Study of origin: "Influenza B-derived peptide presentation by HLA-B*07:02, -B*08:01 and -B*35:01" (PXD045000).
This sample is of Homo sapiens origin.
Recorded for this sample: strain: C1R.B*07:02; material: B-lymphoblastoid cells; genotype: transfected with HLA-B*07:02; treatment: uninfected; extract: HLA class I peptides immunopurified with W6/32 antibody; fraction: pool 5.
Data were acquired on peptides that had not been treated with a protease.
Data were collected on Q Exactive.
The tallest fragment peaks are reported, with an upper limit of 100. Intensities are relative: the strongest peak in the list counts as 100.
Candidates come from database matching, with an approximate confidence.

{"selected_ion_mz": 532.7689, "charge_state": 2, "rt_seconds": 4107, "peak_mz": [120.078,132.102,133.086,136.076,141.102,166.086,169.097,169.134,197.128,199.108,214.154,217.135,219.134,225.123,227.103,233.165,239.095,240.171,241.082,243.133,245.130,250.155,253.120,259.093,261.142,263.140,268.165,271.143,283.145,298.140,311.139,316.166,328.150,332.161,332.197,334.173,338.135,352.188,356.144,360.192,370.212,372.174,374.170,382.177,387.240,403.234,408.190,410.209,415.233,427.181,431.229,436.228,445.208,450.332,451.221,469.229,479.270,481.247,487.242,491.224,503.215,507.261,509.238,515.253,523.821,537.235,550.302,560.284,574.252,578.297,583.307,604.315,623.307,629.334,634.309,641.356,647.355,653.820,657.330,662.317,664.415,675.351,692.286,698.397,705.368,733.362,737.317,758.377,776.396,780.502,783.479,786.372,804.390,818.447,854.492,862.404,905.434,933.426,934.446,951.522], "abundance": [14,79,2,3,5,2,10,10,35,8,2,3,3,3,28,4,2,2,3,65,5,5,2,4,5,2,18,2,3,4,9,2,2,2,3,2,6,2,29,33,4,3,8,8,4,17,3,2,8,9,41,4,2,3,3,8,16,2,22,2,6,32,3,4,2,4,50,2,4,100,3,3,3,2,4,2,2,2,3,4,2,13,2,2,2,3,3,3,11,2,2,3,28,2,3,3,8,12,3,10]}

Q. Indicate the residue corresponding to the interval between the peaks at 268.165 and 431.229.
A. Observed difference: 163.064. Matching residue: tyrosine (Y). Residue mass: 163.063.

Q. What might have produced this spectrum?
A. APVYFPEEL
Est. probability: 99%

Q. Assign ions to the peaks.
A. 132.102 y1, 136.076 Y immonium, 141.102 a2, 169.097 b2, 169.134 int(PV-CO), 197.128 int(PV), 199.108 int(PE-CO), 217.135 int(FP-CO), 227.103 int(PE), 240.171 a3, 241.082 int(EE-H2O), 243.133 y2-H2O, 245.130 int(FP), 250.155 b3-H2O, 259.093 int(EE), 261.142 y2, 263.140 int(VY), 268.165 b3, 283.145 int(YF-CO), 311.139 int(YF), 338.135 int(PEE-H2O), 356.144 int(PEE), 360.192 int(PVY), 372.174 y3-H2O, 374.170 int(FPE), 403.234 a4, 408.190 int(YFP), 410.209 int(VYF), 431.229 b4, 469.229 y4-H2O, 487.242 y4, 503.215 int(FPEE), 507.261 int(PVYF), 537.235 int(YFPE), 550.302 a5, 560.284 b5-H2O, 578.297 b5, 604.315 int(PVYFP), 634.309 y5, 647.355 a6, 675.351 b6, 776.396 a7, 804.390 b7

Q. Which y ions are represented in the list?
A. y1, y2, y4 and y5.